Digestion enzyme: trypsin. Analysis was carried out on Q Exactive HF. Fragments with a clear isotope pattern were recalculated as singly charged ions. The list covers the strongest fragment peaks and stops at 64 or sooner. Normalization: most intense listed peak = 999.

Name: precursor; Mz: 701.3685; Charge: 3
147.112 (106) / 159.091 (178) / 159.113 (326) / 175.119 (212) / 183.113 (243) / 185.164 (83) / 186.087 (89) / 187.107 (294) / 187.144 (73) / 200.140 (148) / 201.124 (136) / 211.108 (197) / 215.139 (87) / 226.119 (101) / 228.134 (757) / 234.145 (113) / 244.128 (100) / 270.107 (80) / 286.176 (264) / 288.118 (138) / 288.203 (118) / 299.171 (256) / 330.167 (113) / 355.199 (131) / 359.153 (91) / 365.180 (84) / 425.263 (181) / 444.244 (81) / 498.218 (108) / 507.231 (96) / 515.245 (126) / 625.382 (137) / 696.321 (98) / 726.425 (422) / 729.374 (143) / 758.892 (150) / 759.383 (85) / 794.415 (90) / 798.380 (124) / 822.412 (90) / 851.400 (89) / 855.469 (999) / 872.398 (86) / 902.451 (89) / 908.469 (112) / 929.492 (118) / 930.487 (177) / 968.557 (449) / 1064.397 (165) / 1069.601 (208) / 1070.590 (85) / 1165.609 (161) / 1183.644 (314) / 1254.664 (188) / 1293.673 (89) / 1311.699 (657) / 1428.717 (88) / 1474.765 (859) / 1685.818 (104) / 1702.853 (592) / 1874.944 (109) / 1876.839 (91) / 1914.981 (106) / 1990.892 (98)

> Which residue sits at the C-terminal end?
Arginine (R).

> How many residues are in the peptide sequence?
19 residues in total.

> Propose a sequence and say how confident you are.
{"LNATDIYGANTIETSLHLR": "99%"}

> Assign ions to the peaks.
- y1, 175.119
- SL-H2O internal, 183.113
- NA internal, 186.087
- TI-CO internal, 187.144
- a2, 200.140
- SL internal, 201.124
- b2-NH3, 211.108
- TI internal, 215.139
- b2, 228.134
- ATD-H2O internal, 270.107
- ATD internal, 288.118
- y2, 288.203
- b3, 299.171
- TDI internal, 330.167
- y6-NH3^2, 355.199
- y3, 425.263
- b5-NH3, 498.218
- b5, 515.245
- y5, 625.382
- y6, 726.425
- y13-NH3^2, 729.374
- y7, 855.469
- y8, 968.557
- y9, 1069.601
- y10, 1183.644
- y12, 1311.699
- y13, 1474.765
- y17, 1874.944

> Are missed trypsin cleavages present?
No, none.

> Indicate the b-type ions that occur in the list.
b2, b3 and b5.

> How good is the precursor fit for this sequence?
A theoretical m/z of 701.3674 puts the error at +1.6 ppm.

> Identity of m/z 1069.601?
At m/z 1069.601: y9, corresponding to the last 9 residues (TIETSLHLR), charge 1+.